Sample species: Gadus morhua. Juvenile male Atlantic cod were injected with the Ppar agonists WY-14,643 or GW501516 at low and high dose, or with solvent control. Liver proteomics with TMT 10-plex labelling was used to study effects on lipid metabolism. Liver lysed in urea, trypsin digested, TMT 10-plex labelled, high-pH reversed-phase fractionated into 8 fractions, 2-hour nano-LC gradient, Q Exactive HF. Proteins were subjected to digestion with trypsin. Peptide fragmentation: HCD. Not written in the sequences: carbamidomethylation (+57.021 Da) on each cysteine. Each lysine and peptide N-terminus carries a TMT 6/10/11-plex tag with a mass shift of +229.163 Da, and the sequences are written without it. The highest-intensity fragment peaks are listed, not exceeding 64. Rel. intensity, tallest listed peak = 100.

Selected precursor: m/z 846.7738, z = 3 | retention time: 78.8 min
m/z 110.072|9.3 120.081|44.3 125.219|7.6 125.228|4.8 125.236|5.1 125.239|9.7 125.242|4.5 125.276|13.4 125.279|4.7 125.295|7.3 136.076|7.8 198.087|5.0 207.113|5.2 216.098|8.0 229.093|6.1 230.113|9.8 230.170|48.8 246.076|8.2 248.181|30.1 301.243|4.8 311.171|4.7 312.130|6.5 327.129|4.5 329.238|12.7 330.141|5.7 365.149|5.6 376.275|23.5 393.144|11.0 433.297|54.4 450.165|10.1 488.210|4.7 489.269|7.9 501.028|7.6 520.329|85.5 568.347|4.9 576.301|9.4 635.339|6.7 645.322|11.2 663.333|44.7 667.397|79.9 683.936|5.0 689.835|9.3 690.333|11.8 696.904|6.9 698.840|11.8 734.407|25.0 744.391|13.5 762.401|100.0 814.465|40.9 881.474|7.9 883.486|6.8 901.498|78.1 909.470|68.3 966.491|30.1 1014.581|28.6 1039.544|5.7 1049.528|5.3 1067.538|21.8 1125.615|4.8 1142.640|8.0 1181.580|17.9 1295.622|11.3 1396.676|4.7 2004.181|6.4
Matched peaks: imm F = 120.081, int. TN-H2O = 198.087, int. TN = 216.098, int. NN = 229.093, int. TQ = 230.113, whole tag = 230.170, a1 = 301.243, int. TNN-H2O = 312.130, b1 = 329.238, int. TNN = 330.141, y1 = 376.275, y2 = 433.297, b2 = 489.269, y3 = 520.329, b3 = 576.301, a4 = 635.339, b4-H2O = 645.322, b4 = 663.333, y4 = 667.397, a5 = 734.407, b5-H2O = 744.391, b5 = 762.401, y5 = 814.465, a6 = 881.474, y6-H2O = 883.486, y6 = 901.498, b6 = 909.470, b7 = 966.491, y7 = 1014.581, a8 = 1039.544, b8-H2O = 1049.528, b8 = 1067.538, y8-NH3 = 1125.615, y8 = 1142.640, b9 = 1181.580, b10 = 1295.622, b11 = 1396.676
Potential peptides:
- VCSSVFGTNNTQLSFFSGK (confidence 0.99)
Modified residues: only the fixed ones
Theoretical neutral mass: 2537.2990 Da
Explained intensity: 81%